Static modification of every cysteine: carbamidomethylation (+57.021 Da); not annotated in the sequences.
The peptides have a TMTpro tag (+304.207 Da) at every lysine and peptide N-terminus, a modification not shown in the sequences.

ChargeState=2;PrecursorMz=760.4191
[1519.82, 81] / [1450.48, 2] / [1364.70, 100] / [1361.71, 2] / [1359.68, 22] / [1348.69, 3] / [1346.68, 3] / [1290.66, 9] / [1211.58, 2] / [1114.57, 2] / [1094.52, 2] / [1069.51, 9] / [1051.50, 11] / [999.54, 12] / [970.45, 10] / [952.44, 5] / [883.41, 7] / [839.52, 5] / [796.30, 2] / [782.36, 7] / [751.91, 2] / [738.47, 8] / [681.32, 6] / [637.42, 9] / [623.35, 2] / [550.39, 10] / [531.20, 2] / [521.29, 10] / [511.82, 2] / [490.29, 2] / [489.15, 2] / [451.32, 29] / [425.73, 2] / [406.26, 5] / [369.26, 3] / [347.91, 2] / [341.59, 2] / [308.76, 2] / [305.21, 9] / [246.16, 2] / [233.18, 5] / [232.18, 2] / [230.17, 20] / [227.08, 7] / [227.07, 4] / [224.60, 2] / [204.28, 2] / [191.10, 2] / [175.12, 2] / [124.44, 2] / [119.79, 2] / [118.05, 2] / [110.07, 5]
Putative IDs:
1. TDCTTSVK - confident, 99%
Formula: C51[13C]14H112N12[15N]4O22S | Intensity explained: 52% | Bond coverage: 7 of 7 | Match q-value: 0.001 | Measured neutral mass: 1518.824 Da | Order not shown by the fragments: none
Assignments:
- tag ion, 305.21
- b1, 406.26
- y1, 451.32
- b2, 521.29
- y2, 550.39
- y3, 637.42
- b3, 681.32
- y4, 738.47
- precursor-NH3++, 751.91
- b4, 782.36
- y5, 839.52
- b5, 883.41
- b6-H2O, 952.44
- b6, 970.45
- y6, 999.54
- b7-H2O, 1051.50
- b7, 1069.51
- y7, 1114.57
- precursor, 1519.82

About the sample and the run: Proteolytic enzyme: trypsin. Source instrument: Orbitrap Exploris 480. Fragment m/z values are singly charged equivalents where a charge could be assigned, and as recorded otherwise.